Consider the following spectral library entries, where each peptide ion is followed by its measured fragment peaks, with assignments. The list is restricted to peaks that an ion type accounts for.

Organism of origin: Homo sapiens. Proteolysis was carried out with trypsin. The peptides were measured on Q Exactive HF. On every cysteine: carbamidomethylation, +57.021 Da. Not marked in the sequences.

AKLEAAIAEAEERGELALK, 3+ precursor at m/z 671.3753
129.103,100% <y1-H2O> | 130.087,12% <y1-NH3> | 147.113,23% <y1> | 183.114,4% <b2-NH3> | 200.140,24% <b2> | 243.135,7% <int LE>
260.198,10% <y2> | 272.125,7% <int EAA> | 295.214,7% <b3-H2O> | 313.225,8% <b3> | 314.173,8% <int LEA> | 331.236,5% <y3>
385.210,9% <int LEAA> | 658.350,7% <y12++> | 714.892,7% <y13++> | 750.411,11% <y14++> | 785.928,17% <y15++> | 841.446,6% <b16++>
850.451,19% <y16++> | 906.994,24% <y17++> | 1115.610,8% <y10> | 1244.652,8% <y11> | 1315.691,18% <y12> | 1428.776,5% <y13>
Estimated confidence: confident